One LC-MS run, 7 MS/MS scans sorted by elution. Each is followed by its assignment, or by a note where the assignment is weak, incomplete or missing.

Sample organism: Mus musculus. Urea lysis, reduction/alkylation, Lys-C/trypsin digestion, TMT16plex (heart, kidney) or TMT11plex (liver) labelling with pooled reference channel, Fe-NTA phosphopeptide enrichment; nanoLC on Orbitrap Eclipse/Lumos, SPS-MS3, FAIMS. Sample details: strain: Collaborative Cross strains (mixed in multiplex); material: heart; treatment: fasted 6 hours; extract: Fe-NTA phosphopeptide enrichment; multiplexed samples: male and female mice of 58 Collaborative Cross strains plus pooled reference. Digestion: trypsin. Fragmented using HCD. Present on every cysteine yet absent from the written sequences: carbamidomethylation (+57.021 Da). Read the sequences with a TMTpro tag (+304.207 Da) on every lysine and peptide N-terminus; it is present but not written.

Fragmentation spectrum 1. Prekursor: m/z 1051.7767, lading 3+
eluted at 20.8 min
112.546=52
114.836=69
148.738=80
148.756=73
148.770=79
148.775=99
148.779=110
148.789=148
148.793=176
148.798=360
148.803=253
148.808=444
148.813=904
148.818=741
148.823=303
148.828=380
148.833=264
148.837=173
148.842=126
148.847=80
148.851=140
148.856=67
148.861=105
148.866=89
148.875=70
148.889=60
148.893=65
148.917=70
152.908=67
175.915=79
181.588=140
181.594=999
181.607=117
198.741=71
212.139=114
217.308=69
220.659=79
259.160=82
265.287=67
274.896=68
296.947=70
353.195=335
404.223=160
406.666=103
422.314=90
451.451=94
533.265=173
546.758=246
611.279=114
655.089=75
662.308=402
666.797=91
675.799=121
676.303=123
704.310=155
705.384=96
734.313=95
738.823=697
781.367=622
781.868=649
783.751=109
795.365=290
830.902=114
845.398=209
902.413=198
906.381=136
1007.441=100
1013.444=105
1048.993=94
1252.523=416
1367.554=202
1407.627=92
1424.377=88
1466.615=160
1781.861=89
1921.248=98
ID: REDEEEEEGS(ph)IVN(deam)GSTTEDEEQTR (very likely)
Modifications: phosphorylation on S10 and deamidation on N13
Elemental formula: C115[13C]7H195N32[15N]2O61P
Calculated mass: 3152.3115 Da
Protein: Nexilin (Nexn, Q7TPW1)
Position in protein: 486-509
Observed mass: 3152.308 Da
Order not shown by the fragments: R1-D3, S10-I11, G14-T17, E18-D19, Q22-R24
Fragment assignments: 353.20 b3++, 404.22 y3, 533.27 y4, 546.76 b6++, 611.28 b7++, 662.31 y5, 666.80 b8-H2O++, 675.80 b8++, 676.30 b8++ M+1, 704.31 b9++, 705.38 b3, 738.82 b10-H3PO4++, 795.37 b11-H3PO4++, 902.41 b13-H3PO4++, 906.38 y7, 1252.52 y11, 1367.55 y12, 1466.62 y13

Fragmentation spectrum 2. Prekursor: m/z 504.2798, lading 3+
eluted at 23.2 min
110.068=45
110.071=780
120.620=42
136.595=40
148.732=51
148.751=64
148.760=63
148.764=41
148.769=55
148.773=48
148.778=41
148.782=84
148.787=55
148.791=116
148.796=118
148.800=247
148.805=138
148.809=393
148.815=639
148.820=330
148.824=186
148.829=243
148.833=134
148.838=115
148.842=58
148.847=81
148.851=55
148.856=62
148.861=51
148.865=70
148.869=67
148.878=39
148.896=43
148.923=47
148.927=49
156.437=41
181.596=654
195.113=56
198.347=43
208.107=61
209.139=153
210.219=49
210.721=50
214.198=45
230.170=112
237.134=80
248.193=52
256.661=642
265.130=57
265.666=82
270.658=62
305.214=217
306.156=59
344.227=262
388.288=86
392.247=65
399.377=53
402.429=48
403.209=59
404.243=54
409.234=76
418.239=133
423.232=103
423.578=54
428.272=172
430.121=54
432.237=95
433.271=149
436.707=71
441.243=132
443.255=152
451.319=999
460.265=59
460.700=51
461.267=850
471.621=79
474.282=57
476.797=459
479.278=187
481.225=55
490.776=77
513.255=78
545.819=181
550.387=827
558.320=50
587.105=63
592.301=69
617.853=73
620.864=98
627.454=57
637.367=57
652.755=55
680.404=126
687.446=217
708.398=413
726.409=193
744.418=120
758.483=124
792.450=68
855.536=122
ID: SS(ph)PPAHVK (near certain)
Modifications: phosphorylation on S2
Elemental formula: C52[13C]14H110N13[15N]4O20P
Calculated mass: 1509.8202 Da
Protein: Titin (Ttn, A2ASS6)
Position in protein: 33932-33939
Observed mass: 1509.818 Da
Termini: one end was not made by the enzyme
Order not shown by the fragments: none
Fragment assignments: 110.07 immonium H, 305.21 tag ion, 306.16 PAH internal, 344.23 y3++, 392.25 b1, 403.21 PPAH internal, 428.27 y5++, 432.24 b6-H3PO4++, 451.32 y1, 461.27 b2-H3PO4, 471.62 prec-H3PO4+++, 476.80 y6++, 481.23 b6++, 550.39 y2, 558.32 b3-H3PO4, 687.45 y3, 726.41 b5-H3PO4, 758.48 y4, 855.54 y5

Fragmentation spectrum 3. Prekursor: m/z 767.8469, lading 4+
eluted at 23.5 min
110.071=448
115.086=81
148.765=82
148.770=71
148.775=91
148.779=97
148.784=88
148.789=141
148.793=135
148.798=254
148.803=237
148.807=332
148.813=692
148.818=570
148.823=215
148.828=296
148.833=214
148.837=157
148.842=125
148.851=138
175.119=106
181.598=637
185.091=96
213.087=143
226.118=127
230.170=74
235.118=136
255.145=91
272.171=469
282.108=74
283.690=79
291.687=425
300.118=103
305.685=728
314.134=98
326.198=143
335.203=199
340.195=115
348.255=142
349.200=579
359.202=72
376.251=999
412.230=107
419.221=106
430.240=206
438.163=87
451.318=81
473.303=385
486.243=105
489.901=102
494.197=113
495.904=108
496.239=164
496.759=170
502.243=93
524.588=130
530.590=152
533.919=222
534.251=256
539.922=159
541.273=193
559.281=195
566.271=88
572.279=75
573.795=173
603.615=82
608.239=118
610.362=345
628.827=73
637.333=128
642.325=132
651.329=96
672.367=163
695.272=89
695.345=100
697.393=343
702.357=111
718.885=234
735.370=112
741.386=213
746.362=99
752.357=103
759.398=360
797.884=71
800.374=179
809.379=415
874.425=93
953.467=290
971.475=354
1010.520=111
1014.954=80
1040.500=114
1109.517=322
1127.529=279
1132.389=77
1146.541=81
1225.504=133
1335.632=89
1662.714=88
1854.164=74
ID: APHSPESPGHSDNPQSS(ph)PDSLEASPR as its M+1 isotope (very likely)
Modifications: phosphorylation on S17
Elemental formula: C118[13C]7H193N36[15N]2O50P
Calculated mass: 3066.3641 Da
Protein: PGC-1 and ERR-induced regulator in muscle protein 1 (Perm1, Q149B8)
Position in protein: 153-178
Observed mass: 3067.358 Da (M+1 peak)
Order not shown by the fragments: P5-S7, P8-H10, S11-D12, S16-S17
Fragment assignments: 110.07 immonium H, 175.12 y1, 185.09 SP internal, 213.09 PD internal, 226.12 PQ internal, 235.12 PH internal, 255.15 y2-NH3, 272.17 y2, 282.11 PDS-H2O internal, 300.12 PDS internal, 305.69 b3++, 314.13 SPE internal, 340.20 b4-H2O++, 348.26 a1, 349.20 b4++, 359.20 y3, 376.25 b1, 412.23 y4-H2O, 430.24 y4, 473.30 b2, 486.24 y9++, 494.20 PGHSD internal, 496.76 b7-H2O++, 539.92 b13+++, 541.27 y5-H2O, 559.28 y5, 572.28 b14+++, 573.80 b9-H2O++, 608.24 PGHSDN internal, 610.36 b3, 642.33 b10-H2O++, 651.33 b10++, 672.37 y6, 697.39 b4, 741.39 y7-H2O, 752.36 b12++, 759.40 y7, 800.37 b13-H2O++, 809.38 b13++, 874.43 y8, 953.47 y9-H2O, 971.48 y9, 1010.52 b7, 1040.50 y10-H3PO4, 1127.53 y11-H3PO4, 1225.50 y11

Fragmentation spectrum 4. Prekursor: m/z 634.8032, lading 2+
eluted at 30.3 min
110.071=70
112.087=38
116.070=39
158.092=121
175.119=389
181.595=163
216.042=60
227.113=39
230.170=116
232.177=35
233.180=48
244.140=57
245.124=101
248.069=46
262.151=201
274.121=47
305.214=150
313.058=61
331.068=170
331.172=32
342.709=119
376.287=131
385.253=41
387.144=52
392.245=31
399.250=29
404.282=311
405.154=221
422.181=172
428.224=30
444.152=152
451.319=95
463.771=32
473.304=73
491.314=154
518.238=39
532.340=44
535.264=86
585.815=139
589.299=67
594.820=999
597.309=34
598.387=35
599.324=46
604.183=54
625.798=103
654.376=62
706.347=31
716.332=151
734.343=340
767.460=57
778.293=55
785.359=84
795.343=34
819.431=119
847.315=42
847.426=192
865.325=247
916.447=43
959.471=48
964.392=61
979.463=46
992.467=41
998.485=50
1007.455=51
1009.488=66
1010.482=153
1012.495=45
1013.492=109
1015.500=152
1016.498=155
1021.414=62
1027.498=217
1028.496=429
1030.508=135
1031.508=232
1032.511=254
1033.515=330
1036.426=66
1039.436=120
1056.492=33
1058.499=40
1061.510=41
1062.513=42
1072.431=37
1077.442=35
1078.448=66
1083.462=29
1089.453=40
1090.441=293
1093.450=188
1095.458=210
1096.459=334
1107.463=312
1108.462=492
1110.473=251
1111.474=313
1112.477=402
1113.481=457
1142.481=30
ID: VSY(ph)ICSR (near certain)
Modifications: phosphorylation on Y3
Elemental formula: C45[13C]7H87N12[15N]2O18PS
Calculated mass: 1267.5957 Da
Observed mass: 1267.592 Da
Termini: one end was not made by the enzyme
Order not shown by the fragments: none
Fragment assignments: 112.09 immonium R-NH3, 158.09 y1-NH3, 175.12 y1, 216.04 immonium Y(ph), 244.14 y2-H2O, 245.12 y2-NH3, 262.15 y2, 305.21 tag ion, 376.29 a1, 404.28 b1, 405.15 y3-NH3, 422.18 y3, 444.15 SY(ph)I internal, 473.30 b2-H2O, 491.31 b2, 518.24 y4-NH3, 535.26 y4, 585.82 prec-H3PO4++, 604.18 SY(ph)IC internal, 625.80 prec-H2O++, 706.35 a3, 716.33 b3-H2O, 734.34 b3, 778.29 y5, 819.43 a4, 847.32 y6-H2O, 847.43 b4, 865.33 y6, 979.46 a5, 1007.46 b5

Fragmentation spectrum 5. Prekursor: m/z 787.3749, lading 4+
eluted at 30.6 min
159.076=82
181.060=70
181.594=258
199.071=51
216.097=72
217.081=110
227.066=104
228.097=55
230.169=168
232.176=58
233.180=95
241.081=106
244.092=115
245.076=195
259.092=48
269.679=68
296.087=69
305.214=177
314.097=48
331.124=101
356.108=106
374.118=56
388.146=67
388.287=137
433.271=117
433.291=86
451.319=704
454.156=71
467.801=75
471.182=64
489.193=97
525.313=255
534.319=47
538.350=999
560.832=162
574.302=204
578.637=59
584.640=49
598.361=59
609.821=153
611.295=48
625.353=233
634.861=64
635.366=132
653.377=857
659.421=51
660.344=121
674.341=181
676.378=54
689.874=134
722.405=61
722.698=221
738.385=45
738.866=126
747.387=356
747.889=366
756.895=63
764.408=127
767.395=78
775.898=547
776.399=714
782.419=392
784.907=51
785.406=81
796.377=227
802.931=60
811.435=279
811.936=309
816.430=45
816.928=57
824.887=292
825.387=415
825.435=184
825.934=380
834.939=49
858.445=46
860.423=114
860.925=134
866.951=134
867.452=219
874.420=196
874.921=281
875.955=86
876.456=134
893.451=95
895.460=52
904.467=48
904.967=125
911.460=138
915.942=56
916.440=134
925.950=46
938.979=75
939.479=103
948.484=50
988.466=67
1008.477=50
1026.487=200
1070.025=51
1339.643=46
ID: QKS(ph)DAEEDGVTGSQDEEDSK (near certain)
Modifications: phosphorylation on S3
Elemental formula: C107[13C]21H208N27[15N]6O55P
Calculated mass: 3145.4758 Da
Protein: Calnexin (Canx, P35564)
Position in protein: 551-570
Observed mass: 3145.470 Da
Order not shown by the fragments: S3-D4, T11-Q14
Fragment assignments: 159.08 TG internal, 216.10 SQ internal, 217.08 ED-CO internal, 227.07 ED-H2O internal, 241.08 EE-H2O internal, 244.09 QD internal, 245.08 ED internal, 259.09 EE internal, 269.68 y2++, 305.21 tag ion, 331.12 SQD internal, 356.11 EED-H2O internal, 374.12 EED internal, 388.15 GSQD internal, 433.27 b1, 433.29 b2++, 451.32 y1, 467.80 b3-H3PO4++, 525.31 b4-H3PO4++, 538.35 y2, 560.83 b5-H3PO4++, 574.30 b4++, 609.82 b5++, 625.35 b6-H3PO4++, 635.37 y3-H2O, 653.38 y3, 674.34 b6++, 689.87 b7-H3PO4++, 738.87 b7++, 747.39 b8-H3PO4++, 747.89 b8-H3PO4++ M+1, 764.41 y4-H2O, 775.90 b9-H3PO4++, 776.40 b9-H3PO4++ M+1, 782.42 y4, 796.38 b8++, 824.89 b9++, 825.39 b9++ M+1, 825.44 b10-H3PO4++, 874.42 b10++, 874.92 b10++ M+1, 875.96 b11-H3PO4++, 876.46 b11-H3PO4++ M+1, 893.45 y5-H2O, 904.47 b12-H3PO4++, 911.46 y5, 915.94 b11-H2O++, 916.44 b11-NH3++, 988.47 b13-NH3++, 1008.48 y6-H2O, 1026.49 y6

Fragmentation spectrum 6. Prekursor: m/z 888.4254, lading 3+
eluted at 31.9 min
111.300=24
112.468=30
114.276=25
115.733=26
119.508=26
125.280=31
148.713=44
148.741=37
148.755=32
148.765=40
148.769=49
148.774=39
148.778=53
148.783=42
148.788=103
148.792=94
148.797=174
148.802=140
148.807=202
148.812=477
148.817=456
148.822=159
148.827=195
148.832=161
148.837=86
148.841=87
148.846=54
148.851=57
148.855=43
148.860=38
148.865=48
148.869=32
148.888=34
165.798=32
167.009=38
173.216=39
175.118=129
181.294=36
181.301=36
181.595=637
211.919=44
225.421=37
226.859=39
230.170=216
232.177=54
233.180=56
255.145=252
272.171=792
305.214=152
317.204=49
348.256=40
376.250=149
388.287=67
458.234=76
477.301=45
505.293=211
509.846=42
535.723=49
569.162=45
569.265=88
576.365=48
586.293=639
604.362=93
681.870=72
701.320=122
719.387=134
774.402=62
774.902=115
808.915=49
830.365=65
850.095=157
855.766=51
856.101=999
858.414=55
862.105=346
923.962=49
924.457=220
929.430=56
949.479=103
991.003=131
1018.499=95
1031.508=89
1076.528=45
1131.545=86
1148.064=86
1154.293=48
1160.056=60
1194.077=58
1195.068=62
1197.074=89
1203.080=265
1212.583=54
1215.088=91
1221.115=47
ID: AEVDTES(ph)GEKVEDQGEPR (near certain)
Modifications: phosphorylation on S7
Elemental formula: C95[13C]14H178N25[15N]4O45P
Calculated mass: 2662.2620 Da
Protein: Isoform 2 of Sarcalumenin (Srl, Q7TQ48-1)
Position in protein: 298-315
Observed mass: 2662.254 Da
Order not shown by the fragments: T5-E6, G8-K10, G15-E16
Fragment assignments: 175.12 y1, 255.15 y2-NH3, 272.17 y2, 305.21 tag ion, 348.26 a1, 376.25 b1, 458.23 y4, 477.30 a2, 505.29 b2, 569.27 y5-NH3, 576.37 a3, 586.29 y5, 604.36 b3, 701.32 y6, 719.39 b4, 774.40 y11++, 774.90 y11++ M+1, 808.92 y12-H3PO4++, 830.37 y7, 855.77 prec-H3PO4+++, 923.96 y14-H3PO4++, 929.43 y8, 949.48 b6, 1018.50 b7-H3PO4

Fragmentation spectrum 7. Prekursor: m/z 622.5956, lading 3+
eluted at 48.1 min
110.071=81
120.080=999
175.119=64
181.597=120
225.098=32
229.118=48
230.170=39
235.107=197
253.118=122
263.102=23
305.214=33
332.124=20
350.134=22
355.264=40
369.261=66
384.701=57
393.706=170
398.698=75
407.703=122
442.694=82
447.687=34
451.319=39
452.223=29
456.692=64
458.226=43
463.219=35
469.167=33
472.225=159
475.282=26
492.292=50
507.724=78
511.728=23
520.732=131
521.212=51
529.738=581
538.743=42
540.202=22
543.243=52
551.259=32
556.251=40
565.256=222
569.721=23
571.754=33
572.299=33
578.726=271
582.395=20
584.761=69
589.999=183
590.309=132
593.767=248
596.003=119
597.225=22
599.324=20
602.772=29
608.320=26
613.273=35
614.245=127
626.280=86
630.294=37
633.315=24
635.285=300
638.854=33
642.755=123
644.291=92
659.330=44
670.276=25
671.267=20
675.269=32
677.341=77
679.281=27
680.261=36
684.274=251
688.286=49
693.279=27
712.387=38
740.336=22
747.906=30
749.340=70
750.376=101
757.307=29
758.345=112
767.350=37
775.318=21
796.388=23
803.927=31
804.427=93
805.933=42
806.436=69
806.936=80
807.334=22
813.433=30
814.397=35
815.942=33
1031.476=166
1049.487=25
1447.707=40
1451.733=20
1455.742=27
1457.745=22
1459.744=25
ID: T(ph)SDSHEDAGTLDFS (likely) / TS(ph)DSHEDAGTLDFS (long shot)
Protein: Myosin-binding protein C, cardiac-type (Mybpc3, Q3UIK0)
Position in protein: 289-302
Observed mass: 1864.765 Da
Fragment assignments (best match): 110.07 immonium H, 120.08 immonium F, 225.10 SH internal, 229.12 LD internal, 235.11 y2-H2O, 253.12 y2, 263.10 DF internal, 305.21 tag ion, 350.13 y3-H2O, 407.70 b5-H3PO4++, 447.69 b5-H2O++, 456.69 b5++, 463.22 y4-H2O, 469.17 DSHE internal, 472.23 b6-H3PO4++, 475.28 b2-H3PO4, 521.21 b6++, 529.74 b7-H3PO4++, 565.26 b8-H3PO4++, 569.72 b7-H2O++, 578.73 b7++, 590.31 b3-H3PO4, 593.77 b9-H3PO4++, 614.25 b8++, 642.76 b9++, 644.29 b10-H3PO4++, 670.28 b3-H2O, 677.34 b4-H3PO4, 684.27 b10-H2O++, 688.29 b3, 693.28 b10++, 757.31 b4-H2O, 758.35 b12-H3PO4++, 775.32 b4, 807.33 b12++, 814.40 b5-H3PO4